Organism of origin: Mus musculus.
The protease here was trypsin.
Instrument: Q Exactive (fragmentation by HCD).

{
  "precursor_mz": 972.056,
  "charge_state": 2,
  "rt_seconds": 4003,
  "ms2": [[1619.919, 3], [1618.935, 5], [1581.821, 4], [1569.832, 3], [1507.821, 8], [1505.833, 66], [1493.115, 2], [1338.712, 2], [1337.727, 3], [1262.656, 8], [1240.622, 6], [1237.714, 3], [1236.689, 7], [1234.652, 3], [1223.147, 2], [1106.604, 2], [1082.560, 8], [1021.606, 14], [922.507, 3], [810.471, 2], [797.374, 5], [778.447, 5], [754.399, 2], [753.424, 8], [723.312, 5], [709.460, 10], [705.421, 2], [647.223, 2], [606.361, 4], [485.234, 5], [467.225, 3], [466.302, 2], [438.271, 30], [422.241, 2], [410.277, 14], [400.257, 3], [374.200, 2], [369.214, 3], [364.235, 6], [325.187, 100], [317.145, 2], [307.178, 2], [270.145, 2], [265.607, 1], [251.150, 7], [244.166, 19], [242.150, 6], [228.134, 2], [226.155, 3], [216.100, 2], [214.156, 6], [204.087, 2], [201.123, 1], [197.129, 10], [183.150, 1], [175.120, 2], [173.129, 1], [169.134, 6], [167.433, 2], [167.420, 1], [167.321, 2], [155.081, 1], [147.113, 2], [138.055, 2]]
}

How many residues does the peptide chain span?
Peptide length = 19 residues.

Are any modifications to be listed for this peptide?
The answer is no.

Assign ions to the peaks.
y1+: 147.113
y2+: 244.166
y4+: 400.257
y7+: 709.460
y10+: 1021.606
y12+: 1236.689
y15+: 1505.833
y15++: 753.424
y16+: 1618.935
b2+: 197.129
b3+: 325.187
b4+: 438.271
b6+: 606.361
b9+: 922.507
b12+: 1234.652
y2-H2O+: 226.155
b3-H2O+: 307.178
a2+: 169.134
a4+: 410.277
internal QI-CO: 214.156
internal SQ: 216.100
internal VQ: 228.134
internal QI: 242.150
internal PAT: 270.145
internal TSQ: 317.145
internal PVLGV: 466.302
internal PATSQ: 485.234

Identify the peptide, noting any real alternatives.
PVQIPATSQPSQPVLGVPK - confident